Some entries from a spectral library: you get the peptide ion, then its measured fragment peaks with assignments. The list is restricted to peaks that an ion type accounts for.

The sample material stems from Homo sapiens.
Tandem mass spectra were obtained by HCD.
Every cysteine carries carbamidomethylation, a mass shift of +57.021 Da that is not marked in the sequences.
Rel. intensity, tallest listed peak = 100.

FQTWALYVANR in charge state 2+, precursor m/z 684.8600
120.082   100 [immonium F]
159.093   7 [immonium W]
175.120   29 [y1]
186.089   4 [int AN]
259.109   22 [b2-NH3]
270.126   3 [int TW-H2O]
272.137   5 [y2-NH3]
276.135   41 [b2]
288.135   7 [int TW]
343.174   5 [y3-NH3]
359.173   21 [b3-H2O]
360.159   7 [b3-NH3]
360.202   16 [y3]
377.184   5 [b3]
459.271   21 [y4]
622.336   40 [y5]
735.415   55 [y6]
806.453   60 [y7]
992.536   38 [y8]
1093.583   68 [y9]
Match probability: 0.99

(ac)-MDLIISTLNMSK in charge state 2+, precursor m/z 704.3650
129.102   2 [y1-H2O]
130.086   2 [y1-NH3]
146.063   6 [a1]
147.113   3 [y1]
174.058   16 [b1]
199.180   5 [int LI-CO]
201.123   9 [int IS]
216.134   2 [y2-H2O]
227.175   3 [int LI]
228.134   2 [int LN]
229.118   6 [int DL]
234.145   11 [y2]
246.091   3 [int NM]
289.085   44 [b2]
296.196   2 [int IIS-H2O]
314.207   1 [int IIS]
329.182   2 [int TLN]
333.122   1 [int NMS]
342.202   3 [int DLI]
359.175   1 [int LNM]
365.185   10 [y3]
374.174   41 [a3]
402.169   100 [b3]
415.255   1 [int IIST]
416.212   4 [int STLN]
462.201   5 [y4-NH3]
479.228   22 [y4]
487.257   2 [a4]
515.253   36 [b4]
575.285   1 [y5-NH3]
592.312   11 [y5]
628.336   7 [b5]
675.349   2 [y6-H2O]
676.336   2 [y6-NH3]
693.359   16 [y6]
762.380   3 [y7-H2O]
763.370   3 [y7-NH3]
780.391   60 [y7]
875.464   5 [y8-H2O]
876.454   6 [y8-NH3]
893.475   100 [y8]
988.550   1 [y9-H2O]
989.539   2 [y9-NH3]
1006.559   32 [y9]
1119.639   2 [y10]
1234.669   2 [y11]
Match probability: 0.99

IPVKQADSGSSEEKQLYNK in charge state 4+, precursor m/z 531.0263
129.102   100 [y1-H2O]
130.086   11 [y1-NH3]
136.075   27 [immonium Y]
147.113   16 [y1]
183.149   7 [a2]
211.144   5 [b2]
244.129   5 [y2-NH3]
261.155   20 [y2]
325.223   6 [int PVK]
397.229   4 [y6^2]
424.219   11 [y3]
443.223   5 [int KQAD]
453.283   4 [int PVKQ]
461.752   4 [y7^2]
502.754   17 [y18^4]
503.004   9 [y18^4 M+1]
524.316   4 [int PVKQA]
537.303   6 [y4]
569.791   2 [y9^2]
604.630   11 [y16^3]
604.963   16 [y16^3 M+1]
613.303   5 [y10^2]
639.345   5 [int PVKQAD]
641.822   7 [y11^2]
648.335   5 [y5-NH3]
665.360   10 [y5]
670.002   14 [y18^3]
685.332   12 [y12^2]
778.367   8 [y14^2]
778.873   9 [y14^2 M+1]
792.893   4 [b15^2]
833.380   5 [y15-H2O^2]
833.883   14 [y15-NH3^2]
842.397   10 [y15^2]
906.438   13 [y16^2]
922.494   5 [y7]
Match probability: 0.99

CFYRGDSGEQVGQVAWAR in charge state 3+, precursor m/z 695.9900
120.081   29 [immonium F]
133.043   12 [a1]
136.075   38 [immonium Y]
158.093   4 [y1-NH3]
159.091   12 [immonium W]
175.119   27 [y1]
186.087   12 [int GQ]
187.071   8 [int GE]
229.129   4 [y2-NH3]
246.156   11 [y2]
280.111   21 [a2]
285.155   6 [int QVG]
308.105   6 [b2]
432.235   15 [y3]
503.271   41 [y4]
536.711   20 [b9^2]
591.733   6 [b10-H2O^2]
600.740   14 [b10^2]
602.342   22 [y5]
627.264   4 [b4]
650.275   5 [b11^2]
730.402   16 [y6]
770.393   9 [y7-NH3]
787.419   100 [y7]
799.313   11 [b6]
886.344   6 [b7]
886.488   27 [y8]
943.363   15 [b8]
997.520   4 [y9-NH3]
1044.421   6 [a9]
1072.412   40 [b9]
1172.475   5 [a10]
1200.470   22 [b10]
1356.572   4 [b12]
Match probability: 0.99

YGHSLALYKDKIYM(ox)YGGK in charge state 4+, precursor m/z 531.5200
110.072   36 [immonium H]
129.102   57 [y1-H2O]
130.086   10 [y1-NH3]
136.076   100 [immonium Y]
147.113   9 [y1]
167.093   5 [int GH-CO]
173.128   13 [int SL-CO]
186.123   4 [y2-H2O]
193.097   3 [a2]
195.088   11 [int GH]
201.123   6 [int SL]
204.134   5 [y2]
221.091   3 [b2]
225.098   4 [int HS]
244.129   5 [y3-NH3]
261.156   10 [y3]
272.159   3 [int SLA]
292.164   4 [int YK]
358.153   4 [b3]
409.217   3 [int HSLA]
424.220   10 [y4]
476.501   6 [y16^4]
476.751   6 [y16^4 M+1]
490.754   4 [y17^4]
507.257   5 [y5-CH4SO]
540.264   3 [b5-H2O]
545.765   3 [y9^2]
558.269   3 [b5]
571.248   4 [y5]
577.816   5 [y10-CH4SO^2]
601.307   4 [y10-NH3^2]
609.813   8 [y10^2]
611.293   4 [b6-H2O]
629.305   10 [b6]
659.346   4 [y11-CH4SO^2]
670.319   7 [y6-CH4SO]
691.344   7 [y11^2]
724.378   3 [b7-H2O]
734.315   6 [y6]
742.385   5 [b7]
751.409   3 [y13-CH4SO^2]
783.405   7 [y13^2]
847.399   5 [y7]
1026.530   3 [y9-CH4SO]
1090.514   3 [y9]
Match probability: 0.99